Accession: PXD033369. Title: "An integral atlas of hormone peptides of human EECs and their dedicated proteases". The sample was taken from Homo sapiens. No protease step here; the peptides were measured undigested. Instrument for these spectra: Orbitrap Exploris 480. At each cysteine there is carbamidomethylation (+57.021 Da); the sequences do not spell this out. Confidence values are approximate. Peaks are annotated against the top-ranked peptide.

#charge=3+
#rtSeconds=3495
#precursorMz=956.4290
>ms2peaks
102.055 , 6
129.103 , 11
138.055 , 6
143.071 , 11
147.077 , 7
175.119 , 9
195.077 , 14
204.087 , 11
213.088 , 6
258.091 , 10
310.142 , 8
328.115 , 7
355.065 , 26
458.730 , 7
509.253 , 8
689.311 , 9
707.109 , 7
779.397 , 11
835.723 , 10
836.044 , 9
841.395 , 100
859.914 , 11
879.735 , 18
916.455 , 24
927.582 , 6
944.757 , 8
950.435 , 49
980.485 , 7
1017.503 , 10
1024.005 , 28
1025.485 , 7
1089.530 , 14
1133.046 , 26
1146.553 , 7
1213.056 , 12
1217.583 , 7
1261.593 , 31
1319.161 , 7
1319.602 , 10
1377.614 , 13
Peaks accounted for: [(102.055, "a1"), (175.119, "y1"), (213.088, "b2-H2O"), (258.091, "internal-PC"), (328.115, "b3-H2O"), (458.730, "y7^2"), (509.253, "y8^2"), (689.311, "y11^2"), (779.397, "y6"), (841.395, "y21^3"), (859.914, "y14^2"), (879.735, "y22^3"), (916.455, "y7"), (950.435, "prec-H2O^3"), (980.485, "y16^2"), (1017.503, "y8"), (1024.005, "y17^2"), (1089.530, "y18^2"), (1133.046, "y19^2"), (1146.553, "y9"), (1213.056, "y20^2"), (1217.583, "y10"), (1261.593, "y21^2"), (1377.614, "y11")]
Candidate: ETDPCSMSQLNKVCAETHCSMLLR
How sure: 99%
PTMs: only the fixed ones; Elemental formula: C114H191N35O41S5; Calculated monoisotopic mass: 2866.2540 Da; Error: +3.9 ppm; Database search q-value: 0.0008; Protein's organism: Homo sapiens; Precursor neutral mass: 2866.265 Da